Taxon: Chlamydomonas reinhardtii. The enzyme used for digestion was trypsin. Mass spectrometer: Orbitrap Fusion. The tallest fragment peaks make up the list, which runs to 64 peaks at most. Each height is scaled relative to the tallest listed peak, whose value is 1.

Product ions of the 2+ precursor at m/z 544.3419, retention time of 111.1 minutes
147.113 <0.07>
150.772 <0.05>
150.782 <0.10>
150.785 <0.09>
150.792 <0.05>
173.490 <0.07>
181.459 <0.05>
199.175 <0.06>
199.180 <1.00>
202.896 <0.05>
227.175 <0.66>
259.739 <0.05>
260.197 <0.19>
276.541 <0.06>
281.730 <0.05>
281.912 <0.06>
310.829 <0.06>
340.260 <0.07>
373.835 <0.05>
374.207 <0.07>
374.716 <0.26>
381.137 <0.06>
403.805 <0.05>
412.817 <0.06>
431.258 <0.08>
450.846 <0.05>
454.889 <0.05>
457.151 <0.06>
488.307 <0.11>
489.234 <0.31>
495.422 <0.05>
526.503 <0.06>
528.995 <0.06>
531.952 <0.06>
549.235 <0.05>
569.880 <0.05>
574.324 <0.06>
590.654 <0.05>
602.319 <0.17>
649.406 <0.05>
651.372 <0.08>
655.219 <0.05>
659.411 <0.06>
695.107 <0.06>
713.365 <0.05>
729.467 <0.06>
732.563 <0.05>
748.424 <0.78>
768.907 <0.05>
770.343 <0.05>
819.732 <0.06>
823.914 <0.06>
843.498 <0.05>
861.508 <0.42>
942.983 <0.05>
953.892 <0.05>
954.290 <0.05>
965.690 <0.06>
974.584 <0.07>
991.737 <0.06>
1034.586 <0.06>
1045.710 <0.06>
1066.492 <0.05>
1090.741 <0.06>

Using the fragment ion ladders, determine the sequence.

The precursor has m/z 544.3419 and charge 2+, which gives a neutral mass of 1086.669 Da.

y ladder as read from the C-terminus, with water plus a proton (19.018) as the base:
y1 147.113: +128.095 = K
y2 260.197: +113.084 = L/I
y4 488.307: +228.110 = a gap that may be D + L/I, or E + V, or M + P (this step gives no order)
y5 651.372: +163.065 = Y
y6 748.424: +97.052 = P
y7 861.508: +113.084 = L/I
y8 974.584: +113.076 = L/I
Spacing between the final y ion and MH+: 113.09 = L/I

Start at 1.007 (a proton) and follow the b series from the N-terminus:
b2 227.175: +226.168 = perhaps L/I + L/I
b3 340.260: +113.085 = L/I

These singly charged ions give only part of the sequence: LLLPY<228.110>LK. L = Leu or Ile.

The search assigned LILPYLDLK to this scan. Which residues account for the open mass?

LD weighs 228.111, for the gap of 228.110.
The peptide's calculated mass is 1086.669 Da.

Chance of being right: 0.99
Labelled peaks: 147.113 y1, 199.180 a2, 227.175 b2, 260.197 y2, 340.260 b3, 374.207 int LPY, 374.716 y6++, 431.258 y7++, 488.307 y4, 489.234 int PYLD, 602.319 int PYLDL, 651.372 y5, 748.424 y6, 843.498 y7-H2O, 861.508 y7, 974.584 y8